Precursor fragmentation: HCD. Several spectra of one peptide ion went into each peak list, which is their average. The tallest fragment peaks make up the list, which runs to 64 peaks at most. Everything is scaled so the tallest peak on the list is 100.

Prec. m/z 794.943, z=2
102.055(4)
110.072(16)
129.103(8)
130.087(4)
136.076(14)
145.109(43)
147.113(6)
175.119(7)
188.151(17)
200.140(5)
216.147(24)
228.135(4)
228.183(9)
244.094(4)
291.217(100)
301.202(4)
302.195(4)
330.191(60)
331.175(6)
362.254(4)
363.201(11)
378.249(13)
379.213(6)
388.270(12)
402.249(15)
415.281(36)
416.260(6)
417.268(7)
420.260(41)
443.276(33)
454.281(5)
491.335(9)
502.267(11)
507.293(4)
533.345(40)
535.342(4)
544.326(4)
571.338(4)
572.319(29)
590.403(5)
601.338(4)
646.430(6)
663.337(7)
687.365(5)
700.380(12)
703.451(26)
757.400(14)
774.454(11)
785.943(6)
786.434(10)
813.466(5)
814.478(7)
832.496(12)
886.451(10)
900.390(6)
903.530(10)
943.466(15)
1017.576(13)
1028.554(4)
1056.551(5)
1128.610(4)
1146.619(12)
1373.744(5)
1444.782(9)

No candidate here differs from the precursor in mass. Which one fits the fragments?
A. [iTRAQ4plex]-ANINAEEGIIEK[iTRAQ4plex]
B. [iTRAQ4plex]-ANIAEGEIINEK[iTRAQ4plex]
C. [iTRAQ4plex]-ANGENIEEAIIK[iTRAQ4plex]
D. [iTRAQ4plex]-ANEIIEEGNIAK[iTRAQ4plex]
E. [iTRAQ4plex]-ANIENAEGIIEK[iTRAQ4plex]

Option: E; peptide: [iTRAQ4plex]-ANIENAEGIIEK[iTRAQ4plex]. For the b and y ions, the match counts are 16 for A, 9 for B, 5 for C, 9 for D and 18 for E.

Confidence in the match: 0.99
Fragment assignments: y1 = 291.217 | y2 = 420.260 | y3 = 533.345 | y4 = 646.430 | y5 = 703.451 | y6 = 832.496 | y7 = 903.530 | y8 = 1017.576 | y9 = 1146.619 | y11 = 1373.744 | b1 = 216.147 | b2 = 330.191 | b3 = 443.276 | b4 = 572.319 | b6 = 757.400 | b7 = 886.451 | b8 = 943.466 | b9 = 1056.551 | y2-H2O = 402.249 | y6-H2O = 814.478 | y9-H2O = 1128.610 | a1 = 188.151 | a2 = 302.195 | a3 = 415.281 | a4 = 544.326 | a9 = 1028.554 | precursor-H2O²⁺ = 785.943 | precursor-NH3²⁺ = 786.434 | internal NI-CO = 200.140 | internal NI = 228.135 | internal EN = 244.094 | imm E = 102.055 | tag ion = 145.109